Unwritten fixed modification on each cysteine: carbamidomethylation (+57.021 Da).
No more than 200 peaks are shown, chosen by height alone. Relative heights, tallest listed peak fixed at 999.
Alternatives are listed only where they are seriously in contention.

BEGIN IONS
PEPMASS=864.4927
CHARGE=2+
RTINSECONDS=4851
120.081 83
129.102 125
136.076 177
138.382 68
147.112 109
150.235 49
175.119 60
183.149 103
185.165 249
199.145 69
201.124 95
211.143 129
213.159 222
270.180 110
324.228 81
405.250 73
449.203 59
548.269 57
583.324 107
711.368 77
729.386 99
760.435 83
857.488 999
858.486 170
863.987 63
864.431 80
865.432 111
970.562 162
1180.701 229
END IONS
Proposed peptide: VLGYDPLLPPQFLQK
Probability correct: 99%
Elemental formula: C84H130N18O21
Theoretical neutral mass: 1726.9658 Da
Precursor error: +2.9 ppm
Share of listed intensity explained: 79%
Cleavages seen: 7 of 14
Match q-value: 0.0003
Source protein: Phospho-2-dehydro-3-deoxyheptonate aldolase (ASPBRDRAFT_137439, A0A1L9U532)
Location: 15-29
Order taken from the database: V1-L2, Y4-D5, P6-L7, P10-Q14
Ions assigned: 120.081 [F immonium]; 129.102 [y1-H2O]; 136.076 [Y immonium]; 147.112 [y1]; 183.149 [PL-CO internal]; 185.165 [a2]; 211.143 [PL internal]; 213.159 [b2]; 270.180 [b3]; 324.228 [PLL internal]; 449.203 [LGYD internal]; 548.269 [b5]; 583.324 [PPQFL internal]; 760.435 [y6]; 857.488 [y7]; 858.486 [y7 iso1]; 970.562 [y8]; 1180.701 [y10]

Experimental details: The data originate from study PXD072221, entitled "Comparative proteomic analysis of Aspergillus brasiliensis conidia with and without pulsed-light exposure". The analysed material came from Aspergillus brasiliensis CBS 101740. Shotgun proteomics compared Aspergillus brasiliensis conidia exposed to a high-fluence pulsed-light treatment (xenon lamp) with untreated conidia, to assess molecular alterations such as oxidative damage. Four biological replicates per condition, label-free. Experimental condition: strain: CBS 101740; material: conidia; treatment: pulsed light; dose: 1.24 J/cm2. Digestion: trypsin. These spectra were measured on Q Exactive HF.